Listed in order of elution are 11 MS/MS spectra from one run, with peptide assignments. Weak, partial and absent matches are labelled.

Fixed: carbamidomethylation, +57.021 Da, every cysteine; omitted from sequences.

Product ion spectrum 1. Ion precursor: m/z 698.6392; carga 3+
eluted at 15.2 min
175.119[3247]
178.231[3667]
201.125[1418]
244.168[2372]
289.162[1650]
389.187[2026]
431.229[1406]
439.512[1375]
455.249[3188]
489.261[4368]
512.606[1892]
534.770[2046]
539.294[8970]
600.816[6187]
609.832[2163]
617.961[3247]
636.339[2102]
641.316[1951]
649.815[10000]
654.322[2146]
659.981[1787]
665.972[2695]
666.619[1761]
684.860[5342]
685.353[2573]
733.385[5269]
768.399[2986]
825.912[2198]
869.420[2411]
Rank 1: GS[Phospho]N[Deamidated]SDSPPGHPAPAPSPERR - 60%; GSNSDS[Phospho]PPGHPAPAPSPERR selected as M+1 - 15%; GSNS[Phospho]DSPPGHPAPAPSPERR selected as M+1 - 10%; GS[Phospho]NSDSPPGHPAPAPSPERR selected as M+1 - 5%
Fragment matches, assuming the first: y10^2 539.294, y13^2 684.860, y14^2 733.385, y1 175.119, y8^2 455.249, y17-17^2 869.420, y12^2 636.339

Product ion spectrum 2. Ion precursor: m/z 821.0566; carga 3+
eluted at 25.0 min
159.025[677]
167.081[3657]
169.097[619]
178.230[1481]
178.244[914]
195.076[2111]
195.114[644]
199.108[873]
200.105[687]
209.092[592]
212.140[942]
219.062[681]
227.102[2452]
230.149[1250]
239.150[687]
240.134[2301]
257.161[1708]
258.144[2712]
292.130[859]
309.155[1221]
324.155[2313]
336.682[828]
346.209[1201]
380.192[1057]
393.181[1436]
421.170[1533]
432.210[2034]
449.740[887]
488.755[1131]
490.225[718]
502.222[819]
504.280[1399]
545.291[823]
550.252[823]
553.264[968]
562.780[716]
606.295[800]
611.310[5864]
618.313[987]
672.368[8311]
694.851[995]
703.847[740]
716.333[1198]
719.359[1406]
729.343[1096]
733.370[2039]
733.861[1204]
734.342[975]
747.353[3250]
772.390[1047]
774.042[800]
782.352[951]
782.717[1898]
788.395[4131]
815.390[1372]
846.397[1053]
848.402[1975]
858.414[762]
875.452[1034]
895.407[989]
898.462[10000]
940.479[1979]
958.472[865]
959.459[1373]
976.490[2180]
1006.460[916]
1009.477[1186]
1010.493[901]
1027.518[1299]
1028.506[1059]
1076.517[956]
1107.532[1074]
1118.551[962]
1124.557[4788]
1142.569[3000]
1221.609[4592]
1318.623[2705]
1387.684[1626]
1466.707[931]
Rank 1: KTS[Phospho]N[Deamidated]SVEKTPSPPEPEPAGTAQK - 90%
Monoisotopic mass: 2460.1421 Da; Backbone bonds with an ion: 8 of 22; Order not fixed by the main ion series: K1-T2, S3-S11, P15-E16, P17-A18, G19-T20, A21-K23
Fragment matches: y9 898.462, y7 672.368, y12^2 611.310, y11 1124.557, y12 1221.609, parent-98^3 788.395, b11-98 1142.569, y2-17 258.144, internal-PE 227.102, internal-PPE 324.155, b14-98^2 733.370, y2-18 257.161, y14-18 1387.684, y5 504.280, parent-17^3 815.390, y10 1027.518, b2 230.149, y3 346.209, y10-18 1009.477, b7-98 729.343, y11-17 1107.532, b16-98^2 846.397, y14-17^2 694.851, b16^2 895.407, internal-PEPAGT 553.264, b14^2 782.352, b2-18 212.140, y10-17 1010.493, y9^2 449.740, internal-TP 199.108, b9-98 958.472, y7^2 336.682, internal-PPEPE 550.252, y11^2 562.780, internal-AQ 200.105, internal-PP 195.114, internal-PA 169.097, internal-PE-18 209.092

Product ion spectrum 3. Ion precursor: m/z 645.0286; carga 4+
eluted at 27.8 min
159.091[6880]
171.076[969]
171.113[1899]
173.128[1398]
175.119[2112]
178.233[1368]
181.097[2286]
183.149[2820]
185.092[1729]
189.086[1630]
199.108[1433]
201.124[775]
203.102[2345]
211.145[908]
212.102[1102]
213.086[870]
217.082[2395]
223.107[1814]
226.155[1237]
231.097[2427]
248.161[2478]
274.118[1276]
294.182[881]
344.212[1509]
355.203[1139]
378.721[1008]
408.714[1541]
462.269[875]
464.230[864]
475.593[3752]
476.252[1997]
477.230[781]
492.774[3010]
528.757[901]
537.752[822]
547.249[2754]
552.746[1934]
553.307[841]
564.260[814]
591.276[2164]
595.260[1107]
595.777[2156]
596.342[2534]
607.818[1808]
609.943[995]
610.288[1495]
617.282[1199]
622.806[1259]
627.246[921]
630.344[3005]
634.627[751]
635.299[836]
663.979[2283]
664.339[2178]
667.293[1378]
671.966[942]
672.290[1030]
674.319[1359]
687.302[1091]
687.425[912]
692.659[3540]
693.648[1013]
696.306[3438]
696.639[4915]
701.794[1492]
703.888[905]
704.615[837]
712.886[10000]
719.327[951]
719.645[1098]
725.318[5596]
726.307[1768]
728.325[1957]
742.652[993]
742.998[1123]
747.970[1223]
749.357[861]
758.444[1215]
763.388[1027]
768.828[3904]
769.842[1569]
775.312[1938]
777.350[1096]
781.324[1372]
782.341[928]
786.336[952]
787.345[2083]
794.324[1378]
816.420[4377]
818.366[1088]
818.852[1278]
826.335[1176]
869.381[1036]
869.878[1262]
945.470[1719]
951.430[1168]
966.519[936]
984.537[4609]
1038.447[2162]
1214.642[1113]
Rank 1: TDWSSGDASRPSSDSADS[Phospho]PKSSLR selected as M+1 - 75%; another sequence or form - 25%
Fragment matches: immonium W 159.091, y21^3 725.318, y20^3 13C 696.639, y20^3 696.306, b2 217.082, y1 175.119, y22^3 787.345, a2 189.086, y6^2 344.212, y19^3 667.293, y16-18^2 869.878, y8-18 951.430, y7-98^2 378.721, y17^3 609.943, y6 687.425, y4 462.269, y10^2 564.260

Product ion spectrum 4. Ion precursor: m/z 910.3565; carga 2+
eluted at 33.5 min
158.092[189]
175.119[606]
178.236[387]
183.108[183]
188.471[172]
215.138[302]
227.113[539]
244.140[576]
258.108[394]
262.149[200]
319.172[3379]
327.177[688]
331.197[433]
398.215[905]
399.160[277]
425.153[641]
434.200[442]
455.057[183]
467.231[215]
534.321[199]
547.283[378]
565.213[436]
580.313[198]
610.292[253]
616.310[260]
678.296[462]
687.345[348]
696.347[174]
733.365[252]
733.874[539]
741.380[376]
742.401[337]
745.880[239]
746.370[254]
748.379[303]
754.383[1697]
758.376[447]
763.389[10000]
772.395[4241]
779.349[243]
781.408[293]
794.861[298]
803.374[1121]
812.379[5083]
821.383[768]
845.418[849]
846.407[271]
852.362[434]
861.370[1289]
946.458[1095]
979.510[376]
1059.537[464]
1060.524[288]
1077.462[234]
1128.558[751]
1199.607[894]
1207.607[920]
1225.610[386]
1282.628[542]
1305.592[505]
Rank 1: SRT[Phospho]AS[Phospho]LTSAAS[Phospho]IDGSR - 95%
Monoisotopic mass: 1818.6952 Da; Backbone bonds with an ion: 7 of 15; Order not fixed by the main ion series: S1-R2, A4-S11
Fragment matches: y3 319.172, parent-98^2 861.370, y10-98 946.458, b4-98 398.215, b3-98 327.177, b3 425.153, y1 175.119, b2 244.140, b2-17 227.113, y11-98 1059.537, b6-98 678.296, y8-98 758.376, y4 434.200, b5-98 565.213, y5 547.283, y7-98 687.345, y6-98 616.310, b7-98 779.349, y2 262.149, y1-17 158.092

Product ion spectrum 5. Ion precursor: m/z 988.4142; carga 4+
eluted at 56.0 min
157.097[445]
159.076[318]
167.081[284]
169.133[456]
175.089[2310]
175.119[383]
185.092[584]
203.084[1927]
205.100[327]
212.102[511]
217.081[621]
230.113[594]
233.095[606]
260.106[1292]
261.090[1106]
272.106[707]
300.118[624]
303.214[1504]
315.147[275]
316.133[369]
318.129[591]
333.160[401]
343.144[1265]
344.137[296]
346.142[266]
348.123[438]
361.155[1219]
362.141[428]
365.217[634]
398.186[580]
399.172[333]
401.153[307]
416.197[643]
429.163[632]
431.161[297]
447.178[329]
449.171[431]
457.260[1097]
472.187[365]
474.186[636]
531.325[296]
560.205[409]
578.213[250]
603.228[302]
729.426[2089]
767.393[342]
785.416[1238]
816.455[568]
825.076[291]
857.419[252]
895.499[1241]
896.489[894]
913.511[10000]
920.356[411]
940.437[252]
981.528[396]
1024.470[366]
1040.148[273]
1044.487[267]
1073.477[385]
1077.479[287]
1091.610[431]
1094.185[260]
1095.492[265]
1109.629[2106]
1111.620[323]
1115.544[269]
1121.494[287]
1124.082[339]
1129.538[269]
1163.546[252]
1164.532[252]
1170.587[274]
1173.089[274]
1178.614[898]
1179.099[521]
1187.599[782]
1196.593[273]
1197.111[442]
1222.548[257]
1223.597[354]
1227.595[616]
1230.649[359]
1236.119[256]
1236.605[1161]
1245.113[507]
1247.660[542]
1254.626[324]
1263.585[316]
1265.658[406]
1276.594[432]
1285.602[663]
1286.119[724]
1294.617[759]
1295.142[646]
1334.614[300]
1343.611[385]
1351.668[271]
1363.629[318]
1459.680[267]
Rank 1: no reliable match

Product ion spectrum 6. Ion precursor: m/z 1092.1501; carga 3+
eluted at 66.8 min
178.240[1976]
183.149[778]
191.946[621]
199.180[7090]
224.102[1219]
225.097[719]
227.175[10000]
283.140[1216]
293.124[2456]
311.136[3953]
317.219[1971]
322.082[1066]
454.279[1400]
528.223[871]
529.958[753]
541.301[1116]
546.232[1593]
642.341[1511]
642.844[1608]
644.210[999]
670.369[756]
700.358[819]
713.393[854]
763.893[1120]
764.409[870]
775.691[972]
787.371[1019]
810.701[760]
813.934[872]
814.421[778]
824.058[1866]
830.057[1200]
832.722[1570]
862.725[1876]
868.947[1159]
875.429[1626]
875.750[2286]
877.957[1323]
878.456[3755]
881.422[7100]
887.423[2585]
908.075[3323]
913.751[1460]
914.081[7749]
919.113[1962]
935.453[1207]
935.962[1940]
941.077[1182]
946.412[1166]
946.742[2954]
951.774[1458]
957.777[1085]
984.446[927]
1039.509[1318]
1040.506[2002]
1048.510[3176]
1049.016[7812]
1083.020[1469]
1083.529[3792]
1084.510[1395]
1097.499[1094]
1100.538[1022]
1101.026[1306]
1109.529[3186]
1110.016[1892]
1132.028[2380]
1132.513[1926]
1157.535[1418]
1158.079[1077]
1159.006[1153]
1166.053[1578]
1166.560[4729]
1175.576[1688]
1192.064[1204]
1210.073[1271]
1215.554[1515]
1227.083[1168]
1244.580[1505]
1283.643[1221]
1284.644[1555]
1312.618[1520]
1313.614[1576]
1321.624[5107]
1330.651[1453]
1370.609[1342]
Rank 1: LLLPGS[Phospho]S[Phospho]PSS[Phospho]PEDEVKDREGEVTASHGLK - 40%; LLLPGSS[Phospho]PS[Phospho]S[Phospho]PEDEVKDREGEVTASHGLK - 35%; LLLPGS[Phospho]SPS[Phospho]S[Phospho]PEDEVKDREGEVTASHGLK - 10%; another sequence or form - 15%
The site of the modification is ambiguous.
Fragment matches, assuming the first: b2 227.175, y19^2 13C 1049.016, a2 199.180, y19^2 1048.510, y20^2 1132.028, y3 317.219, y17^2 13C 935.962, y12^2 13C 642.844, y22-17^2 1215.554, y12^2 642.341, y20-98^2 1083.020, y4 454.279, y16^2 877.957, y19-18^2 1039.509, y17^2 935.453, y16-18^2 868.947, y14^2 763.893, y5 541.301, internal-PGS[Phospho] 322.082, y7 713.393

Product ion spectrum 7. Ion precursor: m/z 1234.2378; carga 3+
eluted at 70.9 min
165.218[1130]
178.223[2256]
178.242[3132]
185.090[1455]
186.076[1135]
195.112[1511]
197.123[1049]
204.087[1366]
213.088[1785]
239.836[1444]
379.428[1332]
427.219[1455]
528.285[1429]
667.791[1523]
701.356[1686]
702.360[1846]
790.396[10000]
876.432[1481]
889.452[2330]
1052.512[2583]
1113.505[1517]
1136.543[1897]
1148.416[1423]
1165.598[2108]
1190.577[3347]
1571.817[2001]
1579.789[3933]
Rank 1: SPSANSPQSSAVSPT[Phospho]PDITSEPPGYIYSSNFHAVK selected as M+1 - 20%; SPSANSPQSSAVS[Phospho]PTPDITSEPPGYIYSSNFHAVK selected as M+1 - 15%; SPSANS[Phospho]PQSSAVSPTPDITSEPPGYIYSSNFHAVK selected as M+1 - 10%; SPSANSPQSSAVSPTPDIT[Phospho]SEPPGYIYSSNFHAVK selected as M+1 - 5%; another sequence or form - 50%
The site of the modification is ambiguous.
Fragment matches, assuming the first: y14^2 790.396, y14 1579.789, y9 1052.512, y8 889.452, y10 1165.598, internal-PD 213.088, b12 1113.505, internal-PP 195.112, b2 185.090, internal-PDIT 427.219

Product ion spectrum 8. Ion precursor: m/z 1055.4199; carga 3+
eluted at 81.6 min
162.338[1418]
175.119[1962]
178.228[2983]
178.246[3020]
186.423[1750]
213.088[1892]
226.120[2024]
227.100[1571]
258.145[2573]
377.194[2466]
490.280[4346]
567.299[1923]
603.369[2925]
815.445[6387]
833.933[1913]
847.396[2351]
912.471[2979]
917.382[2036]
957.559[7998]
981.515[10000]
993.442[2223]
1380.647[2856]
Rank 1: DMPHPLAGSSS[Phospho]EEAVGGDST[Phospho]PS[Phospho]PDLLMAR - 25%; DMPHPLAGSSSEEAVGGDS[Phospho]T[Phospho]PS[Phospho]PDLLMAR - 20%; DMPHPLAGSSS[Phospho]EEAVGGDS[Phospho]TPS[Phospho]PDLLMAR - 15%; DMPHPLAGS[Phospho]SSEEAVGGDST[Phospho]PS[Phospho]PDLLMAR - 5%; another sequence or form - 35%
The site of the modification is ambiguous.
Fragment matches, assuming the first: y9-98 981.515, y7 815.445, y4 490.280, y5 603.369, y3 377.194, b10 993.442, y1 175.119, internal-PD 213.088

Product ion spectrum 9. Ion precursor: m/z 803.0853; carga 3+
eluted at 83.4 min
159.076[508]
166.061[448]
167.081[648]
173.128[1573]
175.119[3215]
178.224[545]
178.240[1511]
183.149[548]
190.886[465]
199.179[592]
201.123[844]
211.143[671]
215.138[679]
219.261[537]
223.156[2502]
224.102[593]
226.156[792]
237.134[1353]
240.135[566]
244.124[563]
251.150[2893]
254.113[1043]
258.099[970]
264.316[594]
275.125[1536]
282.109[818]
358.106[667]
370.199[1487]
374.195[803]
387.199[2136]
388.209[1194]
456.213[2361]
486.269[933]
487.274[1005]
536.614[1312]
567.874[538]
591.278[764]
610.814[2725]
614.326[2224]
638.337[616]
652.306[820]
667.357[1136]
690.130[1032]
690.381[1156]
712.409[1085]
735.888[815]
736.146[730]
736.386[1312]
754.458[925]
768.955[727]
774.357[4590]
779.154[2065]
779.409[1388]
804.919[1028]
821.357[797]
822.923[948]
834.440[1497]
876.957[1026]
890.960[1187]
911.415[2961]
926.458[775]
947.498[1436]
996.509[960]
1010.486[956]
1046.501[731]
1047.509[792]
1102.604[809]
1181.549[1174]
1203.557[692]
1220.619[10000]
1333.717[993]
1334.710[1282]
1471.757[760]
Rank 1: unknown

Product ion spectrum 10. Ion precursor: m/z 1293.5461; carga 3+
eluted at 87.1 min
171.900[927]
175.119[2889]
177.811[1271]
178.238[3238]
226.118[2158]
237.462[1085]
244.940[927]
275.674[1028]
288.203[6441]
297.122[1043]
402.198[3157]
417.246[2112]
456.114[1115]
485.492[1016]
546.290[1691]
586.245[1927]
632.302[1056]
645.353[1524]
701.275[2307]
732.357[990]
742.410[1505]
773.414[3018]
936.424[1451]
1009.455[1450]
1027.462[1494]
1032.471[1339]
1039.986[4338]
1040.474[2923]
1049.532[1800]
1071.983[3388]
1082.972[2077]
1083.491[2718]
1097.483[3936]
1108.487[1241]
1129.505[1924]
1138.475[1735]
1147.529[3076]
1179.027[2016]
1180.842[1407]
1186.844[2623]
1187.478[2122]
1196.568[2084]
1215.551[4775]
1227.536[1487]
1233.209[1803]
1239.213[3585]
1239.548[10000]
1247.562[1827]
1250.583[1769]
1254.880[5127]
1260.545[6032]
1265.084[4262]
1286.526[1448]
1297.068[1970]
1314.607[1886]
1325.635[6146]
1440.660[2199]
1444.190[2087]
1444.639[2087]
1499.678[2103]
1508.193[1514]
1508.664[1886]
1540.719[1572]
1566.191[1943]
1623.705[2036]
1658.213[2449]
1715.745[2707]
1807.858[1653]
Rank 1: SAKDS[Phospho]DDEEEVVHVDRDHFM[Oxidation]DEFFEQVEEIR selected as M+1 - 55%; S[Phospho]AKDSDDEEEVVHVDRDHFM[Oxidation]DEFFEQVEEIR selected as M+1 - 40%
The site of the modification is ambiguous.
Fragment matches, assuming the first: y2 288.203, y10 1325.635, parent-98^3 1260.545, y19-64^2 1215.551, y16-64^2 1039.986, y16^2 1071.983, b4 402.198, y6 773.414, y1 175.119, b7-98 701.275, y11 1440.660, b11-98 1187.478, y3 417.246, y18^2 1179.027, b6-98 586.245, y17^2 1129.505, y19^2 1247.562, y8 1049.532, y4 546.290, y5 645.353, y14^2 936.424, b12-98 1286.526

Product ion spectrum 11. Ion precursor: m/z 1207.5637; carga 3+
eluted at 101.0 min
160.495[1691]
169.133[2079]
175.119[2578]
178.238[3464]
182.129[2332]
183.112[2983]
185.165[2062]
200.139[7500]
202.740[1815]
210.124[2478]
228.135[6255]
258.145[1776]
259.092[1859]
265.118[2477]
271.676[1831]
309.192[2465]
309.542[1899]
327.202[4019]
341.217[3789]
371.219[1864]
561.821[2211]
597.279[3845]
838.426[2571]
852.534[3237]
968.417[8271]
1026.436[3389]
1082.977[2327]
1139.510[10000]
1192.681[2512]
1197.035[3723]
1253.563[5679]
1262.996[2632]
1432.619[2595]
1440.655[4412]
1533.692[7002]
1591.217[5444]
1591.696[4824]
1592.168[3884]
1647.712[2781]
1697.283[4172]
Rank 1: QVVIDGETCLLDILDTAGQ[Deamidated]EEYSAMRDQYMR - 45%; QVVIDGETCLLDILDTAGQEEYSAMRDQ[Deamidated]YMR - 10%; another sequence or form - 45%
The site of the modification is ambiguous.
Fragment matches, assuming the first: y19^2 1139.510, a2 200.139, y26^2 1533.692, b2 228.135, y21^2 1253.563, y27^2 1591.217, y24^2 1440.655, y29^2 1697.283, b3 327.202, y4 597.279, y20^2 1197.035, y17^2 1026.436, y28^2 1647.712, y11-17 1432.619, y1 175.119, b2-18 210.124, b3-18 309.192, y18^2 1082.977, internal-Q[Deamidated]E 259.092

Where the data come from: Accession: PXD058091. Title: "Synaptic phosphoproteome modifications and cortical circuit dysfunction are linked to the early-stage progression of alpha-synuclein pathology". Sample source (organism): Mus musculus. Recorded for this sample: strain: C57; material: sensorimotor cortex homogenate; treatment: alpha-synuclein preformed fibrils; time: 3 months post-injection; extract: phosphopeptide enrichment (PolyMAC). Proteins were subjected to digestion with trypsin. Setup: Orbitrap Fusion Lumos, HCD.